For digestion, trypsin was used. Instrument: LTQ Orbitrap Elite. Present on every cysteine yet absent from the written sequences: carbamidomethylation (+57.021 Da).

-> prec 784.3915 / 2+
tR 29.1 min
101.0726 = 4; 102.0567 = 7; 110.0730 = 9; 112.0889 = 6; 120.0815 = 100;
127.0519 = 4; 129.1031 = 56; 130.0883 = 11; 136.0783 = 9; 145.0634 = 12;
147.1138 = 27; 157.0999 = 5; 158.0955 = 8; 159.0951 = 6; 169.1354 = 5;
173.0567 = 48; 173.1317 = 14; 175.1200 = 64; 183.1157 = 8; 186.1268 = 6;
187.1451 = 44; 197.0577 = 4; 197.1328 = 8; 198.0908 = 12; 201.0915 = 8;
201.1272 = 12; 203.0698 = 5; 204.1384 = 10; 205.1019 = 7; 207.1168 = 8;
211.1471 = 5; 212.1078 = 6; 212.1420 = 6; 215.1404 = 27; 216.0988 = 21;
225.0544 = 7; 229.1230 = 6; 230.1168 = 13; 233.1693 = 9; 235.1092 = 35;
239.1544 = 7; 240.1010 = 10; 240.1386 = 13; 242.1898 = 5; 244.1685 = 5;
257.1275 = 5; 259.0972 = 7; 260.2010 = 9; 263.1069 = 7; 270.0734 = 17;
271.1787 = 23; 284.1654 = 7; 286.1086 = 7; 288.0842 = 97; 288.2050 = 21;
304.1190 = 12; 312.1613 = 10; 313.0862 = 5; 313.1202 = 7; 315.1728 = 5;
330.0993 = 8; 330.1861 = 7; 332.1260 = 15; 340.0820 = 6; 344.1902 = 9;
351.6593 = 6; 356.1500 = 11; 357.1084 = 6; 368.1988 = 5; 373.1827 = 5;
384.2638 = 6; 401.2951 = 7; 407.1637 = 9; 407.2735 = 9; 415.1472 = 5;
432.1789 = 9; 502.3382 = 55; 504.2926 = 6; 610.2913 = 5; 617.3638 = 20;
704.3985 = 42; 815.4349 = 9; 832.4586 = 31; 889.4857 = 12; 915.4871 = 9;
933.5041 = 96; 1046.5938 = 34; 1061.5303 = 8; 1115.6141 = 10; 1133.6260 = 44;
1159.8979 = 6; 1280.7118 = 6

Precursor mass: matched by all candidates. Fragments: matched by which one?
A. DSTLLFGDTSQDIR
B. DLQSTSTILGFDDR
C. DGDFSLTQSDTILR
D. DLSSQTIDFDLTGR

C, peptide DGDFSLTQSDTILR.

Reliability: 99%
Annotation: F immonium (120.08), b3 (288.08), y8 (933.50), y1 (175.12), y4 (502.34), b2 (173.06), internal LT-CO (187.15), y10 (1133.63), y6 (704.40), internal FS (235.11), y9 (1046.59), y7 (832.46), internal LT (215.14), y2-NH3 (271.18), internal QS (216.10), y2 (288.21), y5 (617.36), b3-H2O (270.07), internal TQ (230.12), internal QS-H2O (198.09), a2 (145.06), y10-H2O (1115.61), y8-H2O (915.49), internal TQSD (432.18), y7-NH3 (815.43), y1-NH3 (158.10), internal DF (263.11), R-NH3 immonium (112.09), y3-NH3 (384.26), internal SD (203.07), Q immonium (101.07)